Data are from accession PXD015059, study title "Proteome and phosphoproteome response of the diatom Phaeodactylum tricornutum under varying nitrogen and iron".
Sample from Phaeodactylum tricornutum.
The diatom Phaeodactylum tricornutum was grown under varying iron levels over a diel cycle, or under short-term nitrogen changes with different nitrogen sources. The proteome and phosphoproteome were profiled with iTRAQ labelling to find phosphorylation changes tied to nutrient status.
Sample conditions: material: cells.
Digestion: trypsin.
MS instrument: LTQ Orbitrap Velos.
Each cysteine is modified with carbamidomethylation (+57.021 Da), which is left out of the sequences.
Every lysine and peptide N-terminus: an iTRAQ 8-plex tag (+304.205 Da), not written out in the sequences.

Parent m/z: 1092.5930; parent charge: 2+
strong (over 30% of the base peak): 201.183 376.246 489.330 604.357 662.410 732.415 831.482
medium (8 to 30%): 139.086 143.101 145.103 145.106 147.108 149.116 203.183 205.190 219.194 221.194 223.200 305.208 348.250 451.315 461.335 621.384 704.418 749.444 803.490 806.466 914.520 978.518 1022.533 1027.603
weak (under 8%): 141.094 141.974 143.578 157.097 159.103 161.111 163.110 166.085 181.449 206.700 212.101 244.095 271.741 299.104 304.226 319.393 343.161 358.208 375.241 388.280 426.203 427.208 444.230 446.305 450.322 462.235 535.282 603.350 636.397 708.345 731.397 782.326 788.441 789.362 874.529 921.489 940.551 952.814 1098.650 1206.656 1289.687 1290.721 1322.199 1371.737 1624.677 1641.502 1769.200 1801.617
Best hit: AIDQVM[+15.9949]LATDGSPNK - almost certain, 99%
Modifications: oxidation on M6
Molecular formula: C79[13C]14H158N24[15N]2O31S
Precursor mass error: -0.1 ppm
Intensity explained: 63%
Stretches of unproven order: L7-A8, P13-N14
Interpreted peaks: b1 at 376.246, b3 at 604.357, b4 at 732.415, y3 at 662.410, b5 at 831.482, b2 at 489.330, b6-CH4SO at 914.520, y1 at 451.315, cleaved tag at 305.208, y5 at 806.466, a5 at 803.490, b6 at 978.518, b7-CH4SO at 1027.603, a2 at 461.335, a1 at 348.250, a4 at 704.418, y7 at 1022.533, y4 at 749.444, int PN at 212.101, y10-CH4SO at 1289.687, y9 at 1206.656, y6 at 921.489, b11-CH4SO at 1371.737, int DQV at 343.161